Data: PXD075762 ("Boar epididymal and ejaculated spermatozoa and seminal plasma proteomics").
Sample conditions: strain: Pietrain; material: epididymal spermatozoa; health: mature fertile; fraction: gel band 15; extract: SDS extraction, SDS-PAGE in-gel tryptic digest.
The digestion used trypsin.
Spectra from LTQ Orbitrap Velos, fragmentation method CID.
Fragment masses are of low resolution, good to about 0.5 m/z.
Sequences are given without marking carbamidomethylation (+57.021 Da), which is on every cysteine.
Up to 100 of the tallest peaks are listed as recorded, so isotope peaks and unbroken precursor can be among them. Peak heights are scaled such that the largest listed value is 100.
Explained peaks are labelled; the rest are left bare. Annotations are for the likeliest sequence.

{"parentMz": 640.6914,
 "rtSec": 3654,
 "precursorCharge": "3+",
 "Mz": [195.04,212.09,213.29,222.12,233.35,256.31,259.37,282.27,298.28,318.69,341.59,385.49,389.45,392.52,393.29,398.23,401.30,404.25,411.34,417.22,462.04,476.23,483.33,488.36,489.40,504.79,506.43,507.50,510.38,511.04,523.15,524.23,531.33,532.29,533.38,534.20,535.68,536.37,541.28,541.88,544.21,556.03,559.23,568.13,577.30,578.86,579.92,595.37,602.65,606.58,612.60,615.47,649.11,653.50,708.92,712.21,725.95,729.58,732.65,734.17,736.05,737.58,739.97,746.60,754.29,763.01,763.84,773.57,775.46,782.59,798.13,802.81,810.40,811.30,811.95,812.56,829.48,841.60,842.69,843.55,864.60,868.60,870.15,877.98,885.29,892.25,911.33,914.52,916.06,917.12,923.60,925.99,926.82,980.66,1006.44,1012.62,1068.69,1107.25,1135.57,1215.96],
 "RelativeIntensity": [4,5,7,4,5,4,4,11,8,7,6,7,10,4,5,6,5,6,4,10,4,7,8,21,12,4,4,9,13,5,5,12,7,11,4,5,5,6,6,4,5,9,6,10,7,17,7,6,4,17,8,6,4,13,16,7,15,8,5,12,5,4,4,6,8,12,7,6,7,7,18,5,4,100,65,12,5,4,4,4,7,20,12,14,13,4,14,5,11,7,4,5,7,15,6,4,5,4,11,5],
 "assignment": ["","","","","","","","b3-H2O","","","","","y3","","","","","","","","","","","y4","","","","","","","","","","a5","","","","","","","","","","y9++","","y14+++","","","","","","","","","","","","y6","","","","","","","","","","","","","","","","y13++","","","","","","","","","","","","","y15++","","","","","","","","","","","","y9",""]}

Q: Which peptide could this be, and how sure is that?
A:
* VSIPYKPNEYLQVTLR - 85%

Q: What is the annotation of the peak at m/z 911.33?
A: m/z 911.33 is assigned as y15++, that is, the last 15 residues (SIPYKPNEYLQVTLR), charge 2+.